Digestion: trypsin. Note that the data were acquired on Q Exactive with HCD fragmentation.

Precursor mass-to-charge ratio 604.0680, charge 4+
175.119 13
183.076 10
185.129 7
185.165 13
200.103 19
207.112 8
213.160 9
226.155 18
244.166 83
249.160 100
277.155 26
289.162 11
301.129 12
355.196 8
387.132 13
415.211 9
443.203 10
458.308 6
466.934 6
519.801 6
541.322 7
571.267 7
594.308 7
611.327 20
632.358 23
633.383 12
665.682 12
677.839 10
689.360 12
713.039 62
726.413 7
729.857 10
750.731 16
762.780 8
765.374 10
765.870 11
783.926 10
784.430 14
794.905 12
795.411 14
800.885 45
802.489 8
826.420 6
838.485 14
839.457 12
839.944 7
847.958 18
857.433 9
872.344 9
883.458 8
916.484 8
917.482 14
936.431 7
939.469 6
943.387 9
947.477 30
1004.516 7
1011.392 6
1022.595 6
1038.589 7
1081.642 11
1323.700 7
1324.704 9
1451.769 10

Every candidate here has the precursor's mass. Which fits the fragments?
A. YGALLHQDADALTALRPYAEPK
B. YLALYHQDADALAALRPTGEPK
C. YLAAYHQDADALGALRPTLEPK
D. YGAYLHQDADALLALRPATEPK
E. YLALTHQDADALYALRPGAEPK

C (YLAAYHQDADALGALRPTLEPK). b and y ion matches: 2 for A, 6 for B, 14 for C, 2 for D and 5 for E.

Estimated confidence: almost certain, 99%
Fragment annotation: 249.160 [a2], 244.166 [y2], 713.039 [y20^3], 277.155 [b2], 611.327 [y17^3], 847.958 [y16^2], 226.155 [y2-H2O], 750.731 [y21^3], 784.430 [y15^2+i], 633.383 [y12^2], 301.129 [internal YH], 689.360 [y19^3], 665.682 [y18^3], 1081.642 [y10], 783.926 [y15^2], 443.203 [internal AAYH], 355.196 [y3-H2O], 916.484 [y17^2], 541.322 [y10^2], 726.413 [y14^2], 185.129 [internal LA]